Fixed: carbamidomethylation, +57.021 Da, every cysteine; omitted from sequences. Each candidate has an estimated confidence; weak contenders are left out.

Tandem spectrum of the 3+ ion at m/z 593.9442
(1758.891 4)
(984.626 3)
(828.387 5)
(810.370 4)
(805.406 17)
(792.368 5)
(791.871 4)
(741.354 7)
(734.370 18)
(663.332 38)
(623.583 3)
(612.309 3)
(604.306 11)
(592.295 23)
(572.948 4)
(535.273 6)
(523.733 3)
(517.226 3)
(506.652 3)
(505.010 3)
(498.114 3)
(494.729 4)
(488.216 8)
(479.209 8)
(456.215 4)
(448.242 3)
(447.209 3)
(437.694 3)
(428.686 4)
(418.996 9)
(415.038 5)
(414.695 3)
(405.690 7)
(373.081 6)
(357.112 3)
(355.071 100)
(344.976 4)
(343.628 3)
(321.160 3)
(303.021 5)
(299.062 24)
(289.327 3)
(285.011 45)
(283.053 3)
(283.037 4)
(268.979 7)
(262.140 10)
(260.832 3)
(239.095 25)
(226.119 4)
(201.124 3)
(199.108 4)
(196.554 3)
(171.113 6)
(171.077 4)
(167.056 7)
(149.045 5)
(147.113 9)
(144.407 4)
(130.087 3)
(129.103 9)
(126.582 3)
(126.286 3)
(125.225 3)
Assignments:
m/z 147.113: y1
m/z 262.140: y2
m/z 448.242: y4
m/z 535.273: y5
m/z 592.295: y6
m/z 663.332: y7
m/z 734.370: y8
m/z 805.406: y9
m/z 199.108: b2
m/z 612.309: b5
m/z 741.354: b6
m/z 828.387: b7
m/z 414.695: b7^2
m/z 488.216: b8^2
m/z 523.733: b9^2
m/z 129.103: y1-H2O
m/z 130.087: y1-NH3
m/z 810.370: b7-H2O
m/z 405.690: b7-H2O^2
m/z 479.209: b8-H2O^2
m/z 171.113: a2
Best hit: TPQREESM[+15.9949]AAAGSSVDK
Assignment confidence: 99%
Other contenders: nothing close
Precursor error: +0.2 ppm | Explained intensity: 35% | Bonds covered: 12 of 16 | From protein: Protein odr-4 homolog (ODR4, A0A671UUH3) | Taxon: Sparus aurata | Precursor neutral mass: 1778.811 Da

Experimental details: Origin (species): Sparus aurata. Sample conditions: material: liver; trial: hypoxia; time: 48 h. Enzyme used for proteolysis: trypsin. Tandem mass spectra were obtained on Q Exactive.